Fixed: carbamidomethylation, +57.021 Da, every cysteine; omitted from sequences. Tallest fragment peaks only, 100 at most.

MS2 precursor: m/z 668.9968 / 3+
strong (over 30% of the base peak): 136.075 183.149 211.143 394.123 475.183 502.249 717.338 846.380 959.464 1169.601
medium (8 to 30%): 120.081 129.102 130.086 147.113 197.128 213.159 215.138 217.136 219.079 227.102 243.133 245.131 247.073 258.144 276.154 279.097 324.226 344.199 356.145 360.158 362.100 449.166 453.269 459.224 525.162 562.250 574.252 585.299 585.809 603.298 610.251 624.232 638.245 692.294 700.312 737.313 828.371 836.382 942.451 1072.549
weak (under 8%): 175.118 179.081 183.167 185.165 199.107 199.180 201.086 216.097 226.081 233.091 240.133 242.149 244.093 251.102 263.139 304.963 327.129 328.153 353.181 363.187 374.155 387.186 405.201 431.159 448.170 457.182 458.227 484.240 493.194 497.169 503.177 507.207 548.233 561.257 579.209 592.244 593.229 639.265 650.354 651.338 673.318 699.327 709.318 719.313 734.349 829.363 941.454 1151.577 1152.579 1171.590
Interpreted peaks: y1 +K = 147.113, y2 +E = 276.154, y3 +E = 405.201, y4 +P = 502.249, y5 +T = 603.298, y6 +N = 717.338, y7 +E = 846.380, y8 +I = 959.464, y9 +I = 1072.549, y10 +P = 1169.601, y10 2+ = 585.299, b2 +YD = 279.097, b3 +D = 394.123, b4 +M = 525.162, b5 +L = 638.245, b6 +V = 737.313, b7 +V = 836.382, y1-H2O = 129.102, y1-NH3 = 130.086, y2-H2O = 258.144, y3-H2O = 387.186, y4-H2O = 484.240, y6-H2O = 699.327, y6-NH3 = 700.312, y7-H2O = 828.371, y8-H2O = 941.454, y10-NH3 = 1152.579, a2 = 251.102, a4 = 497.169, a5 = 610.251, a6 = 709.318, PI-CO internal = 183.149, LV-CO internal = 185.165, VP internal = 197.128, TP internal = 199.107, PI internal = 211.143, LV internal = 213.159, IE-CO internal = 215.138, NT internal = 216.097, ML-CO internal = 217.136, DM-CO internal = 219.079, EN-H2O internal = 226.081, PE internal = 227.102, IE internal = 243.133, EN internal = 244.093, ML internal = 245.131, DM internal = 247.073, PII internal = 324.226, MLV internal = 344.199, PEE internal = 356.145, DML internal = 360.158, DDM internal = 362.100, PIIE internal = 453.269, IENT internal = 458.227, DMLV internal = 459.224, DDML internal = 475.183, Y immonium = 136.075, y8-H2O isotope = 942.451
Proposed peptide: YDDMLVVPIIENTPEEK
ID confidence: 99%
Molecular formula: C89H141N19O31S | Theoretical neutral mass: 2003.9762 Da | Cleavages seen: 15 of 16 | Source protein: Methylthioribulose-1-phosphate dehydratase (Apip, Q9WVQ5) | Order taken from the database: Y1-D2

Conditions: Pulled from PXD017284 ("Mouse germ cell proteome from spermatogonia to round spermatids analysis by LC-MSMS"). The sample is from Mus musculus. Experimental condition: material: male germ cells; fraction: fraction 1. Digest: trypsin. Instrument: Q Exactive HF (fragmentation by HCD).